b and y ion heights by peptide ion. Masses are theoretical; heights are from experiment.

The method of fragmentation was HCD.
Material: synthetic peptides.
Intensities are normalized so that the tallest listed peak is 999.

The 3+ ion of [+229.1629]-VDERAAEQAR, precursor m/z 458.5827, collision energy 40
175.119, 819 (y_1); 246.156, 100 (y_2); 329.239, 280 (b_1); 365.208, 70 (b_4^2); 374.215, 230 (y_3); 400.727, 50 (b_5^2)
401.220, 260 (y_7^2); 436.245, 100 (b_6^2); 444.266, 999 (b_2); 465.741, 879 (y_8^2); 500.767, 170 (b_7^2); 503.257, 240 (y_4)
523.255, 50 (y_9^2); 564.796, 110 (b_8^2); 573.308, 140 (b_3); 574.294, 400 (y_5); 600.315, 40 (b_9^2); 645.331, 460 (y_6)

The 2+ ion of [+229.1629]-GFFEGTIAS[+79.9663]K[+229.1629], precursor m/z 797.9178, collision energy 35
287.192, 440 (b_1); 376.276, 999 (y_1); 434.260, 529 (b_2); 581.328, 260 (b_3); 710.371, 509 (b_4); 767.393, 250 (b_5)
868.440, 450 (b_6); 981.524, 280 (b_7); 1052.561, 110 (b_8)

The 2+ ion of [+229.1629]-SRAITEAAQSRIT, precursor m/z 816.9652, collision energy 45
120.066, 120 (y_1); 233.150, 180 (y_2); 317.202, 360 (b_1); 389.251, 200 (y_3); 444.261, 999 (b_6^2); 473.303, 529 (b_2)
479.780, 889 (b_7^2); 515.298, 440 (b_8^2); 544.340, 130 (b_3); 579.327, 669 (b_9^2); 604.341, 300 (y_5); 622.843, 190 (b_10^2)
675.378, 180 (y_6); 700.894, 240 (b_11^2); 746.416, 330 (y_7); 887.515, 759 (b_6); 958.552, 460 (b_7); 976.506, 200 (y_9)
1029.589, 440 (b_8); 1160.627, 160 (y_11); 1244.680, 220 (b_10)

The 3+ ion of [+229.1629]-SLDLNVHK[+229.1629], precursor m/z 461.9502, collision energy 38
257.171, 629 (y_2^2); 306.705, 70 (y_3^2); 317.202, 90 (b_1); 363.727, 20 (y_4^2); 376.276, 909 (y_1); 420.269, 30 (y_5^2)
430.286, 110 (b_2); 513.335, 659 (y_2); 545.313, 999 (b_3); 612.403, 80 (y_3); 658.397, 320 (b_4); 726.446, 30 (y_4)
772.440, 460 (b_5); 871.509, 60 (b_6)

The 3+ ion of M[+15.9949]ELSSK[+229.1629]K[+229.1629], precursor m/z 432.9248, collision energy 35
277.085, 80 (b_2); 367.270, 100 (y_2^2); 376.276, 190 (y_1); 390.169, 50 (b_3); 410.786, 280 (y_3^2); 454.302, 999 (y_4^2)
510.845, 509 (y_5^2); 575.366, 140 (y_6^2)

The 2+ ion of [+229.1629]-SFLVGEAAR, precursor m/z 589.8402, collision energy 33
175.119, 719 (y_1); 317.193, 589 (y_3); 431.743, 110 (y_8^2); 464.271, 230 (b_2); 503.257, 220 (y_5); 577.355, 519 (b_3)
602.326, 240 (y_6); 676.423, 430 (b_4); 715.410, 170 (y_7); 733.445, 310 (b_5); 862.487, 999 (b_6); 933.524, 440 (b_7)
1004.561, 310 (b_8)

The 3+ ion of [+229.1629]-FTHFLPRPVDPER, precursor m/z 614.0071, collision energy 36
175.119, 430 (y_1); 308.176, 100 (b_3^2); 377.239, 50 (b_1); 381.710, 80 (b_4^2); 401.214, 999 (y_3); 438.252, 30 (b_5^2)
478.286, 60 (b_2); 483.262, 10 (y_8^2); 564.829, 80 (b_7^2); 615.345, 130 (b_3); 662.890, 20 (b_9^2); 712.362, 90 (y_6)
720.404, 989 (b_10^2); 732.391, 20 (y_12^2); 762.414, 90 (b_4); 833.451, 80 (b_12^2); 875.498, 90 (b_5)

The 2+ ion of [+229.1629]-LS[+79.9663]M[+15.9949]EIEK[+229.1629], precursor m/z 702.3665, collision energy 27
343.254, 909 (b_1); 376.276, 999 (y_1); 505.318, 629 (y_2); 510.253, 659 (b_2); 618.402, 719 (y_3); 747.445, 340 (y_4)
786.331, 320 (b_4); 894.480, 589 (y_5); 1028.457, 180 (b_6); 1061.479, 110 (y_6)

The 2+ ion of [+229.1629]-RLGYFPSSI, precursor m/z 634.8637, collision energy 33
132.102, 190 (y_1); 219.134, 619 (y_2); 306.166, 120 (y_3); 360.224, 130 (b_4^2); 386.271, 130 (b_1); 403.219, 999 (y_4)
433.758, 619 (b_5^2); 482.284, 649 (b_6^2); 499.355, 30 (b_2); 525.800, 839 (b_7^2); 550.287, 140 (y_5); 569.316, 819 (b_8^2)
719.440, 150 (b_4); 866.509, 380 (b_5); 1050.593, 80 (b_7); 1137.625, 30 (b_8)